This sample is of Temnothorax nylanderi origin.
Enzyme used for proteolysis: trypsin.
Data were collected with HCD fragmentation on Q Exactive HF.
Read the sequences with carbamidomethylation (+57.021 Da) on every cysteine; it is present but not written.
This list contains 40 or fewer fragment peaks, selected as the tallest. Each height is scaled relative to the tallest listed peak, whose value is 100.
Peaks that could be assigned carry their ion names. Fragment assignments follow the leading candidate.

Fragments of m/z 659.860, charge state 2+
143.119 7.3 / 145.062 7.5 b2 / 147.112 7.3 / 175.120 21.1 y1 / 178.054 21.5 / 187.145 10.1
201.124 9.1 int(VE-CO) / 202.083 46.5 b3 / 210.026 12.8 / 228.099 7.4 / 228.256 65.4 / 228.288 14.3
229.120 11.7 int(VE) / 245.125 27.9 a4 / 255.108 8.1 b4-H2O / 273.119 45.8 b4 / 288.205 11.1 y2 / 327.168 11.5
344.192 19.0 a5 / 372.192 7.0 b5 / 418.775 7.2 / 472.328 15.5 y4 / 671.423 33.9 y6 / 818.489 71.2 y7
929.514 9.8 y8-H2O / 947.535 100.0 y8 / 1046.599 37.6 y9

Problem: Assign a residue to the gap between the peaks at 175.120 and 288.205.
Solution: The peaks are 113.085 apart, matching leucine or isoleucine (L/I) with residue mass 113.084.

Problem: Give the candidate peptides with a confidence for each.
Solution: {"SGGAVEFAQALLR": "99%"}

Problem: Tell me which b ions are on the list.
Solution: b2, b3, b4 and b5.

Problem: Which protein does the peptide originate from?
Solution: WW domain-binding protein 2 (DBV15_08811, A0A4S2KAF8, Temnothorax longispinosus), residues 114 to 126.

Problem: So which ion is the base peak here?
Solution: Assignment for m/z 947.535: y8, i.e. the last 8 residues (EFAQALLR), charge 1+.

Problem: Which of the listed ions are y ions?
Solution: y1, y2, y4, y6, y7, y8 and y9.